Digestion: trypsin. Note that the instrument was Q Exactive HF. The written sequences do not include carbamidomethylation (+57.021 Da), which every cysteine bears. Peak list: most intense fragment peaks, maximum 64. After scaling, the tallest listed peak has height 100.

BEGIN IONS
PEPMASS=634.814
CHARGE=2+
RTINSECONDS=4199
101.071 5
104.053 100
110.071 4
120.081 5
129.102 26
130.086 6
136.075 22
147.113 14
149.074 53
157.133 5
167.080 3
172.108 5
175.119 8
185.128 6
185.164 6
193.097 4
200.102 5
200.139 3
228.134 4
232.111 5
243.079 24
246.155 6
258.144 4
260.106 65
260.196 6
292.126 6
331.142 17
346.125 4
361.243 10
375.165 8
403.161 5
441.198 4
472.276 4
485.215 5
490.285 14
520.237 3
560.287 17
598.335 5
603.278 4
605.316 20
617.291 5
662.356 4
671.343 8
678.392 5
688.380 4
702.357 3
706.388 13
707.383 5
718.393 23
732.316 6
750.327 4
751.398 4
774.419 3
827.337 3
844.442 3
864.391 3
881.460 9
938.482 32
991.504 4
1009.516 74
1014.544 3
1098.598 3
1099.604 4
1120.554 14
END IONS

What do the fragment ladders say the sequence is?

Charge 2+ and m/z 634.814 put the neutral mass of the precursor at 1267.613 Da.

From a start of water plus a proton (19.018), the y ions read from the C-terminal end:
y1 147.113: +128.095 = K
y2 260.196: +113.083 = L/I
y3 361.243: +101.047 = T
y4 490.285: +129.042 = E
y5 605.316: +115.031 = D
y6 718.393: +113.077 = L/I
y7 881.460: +163.067 = Y
y8 938.482: +57.022 = G
y9 1009.516: +71.034 = A
Gap from the last y ion to MH+: 259.10 = a gap that may be C(+57.02) + V, or M + Q (this step gives no order)

b ions: N-terminus first, starting mass one proton (1.007):
b2 260.106: +259.099 = a gap that may be C(+57.02) + V, or M + Q (this step gives no order)
b3 331.142: +71.036 = A

That gives [gap 259.099]AGYLDETLK; these steps do not settle the rest. L is written for L/I.

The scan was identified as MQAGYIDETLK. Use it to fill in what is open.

The gap of 259.099 is MQ, calculated 259.099.
Total: 1267.612 Da calculated, 1267.613 Da from the precursor.

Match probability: 99%
Interpreted peaks: 147.113 = y1+ | 260.196 = y2+ | 361.243 = y3+ | 490.285 = y4+ | 605.316 = y5+ | 718.393 = y6+ | 881.460 = y7+ | 938.482 = y8+ | 1009.516 = y9+ | 260.106 = b2+ | 331.142 = b3+ | 129.102 = y1-H2O+ | 130.086 = y1-NH3+ | 472.276 = y4-H2O+ | 991.504 = y9-H2O+ | 1120.554 = y10-NH3+ | 560.287 = y10-H2O++ | 243.079 = b2-NH3+ | 232.111 = a2+ | 172.108 = internal QA-CO | 200.102 = internal QA | 292.126 = internal AGY | 346.125 = internal DET | 101.071 = imm Q | 104.053 = imm M | 136.075 = imm Y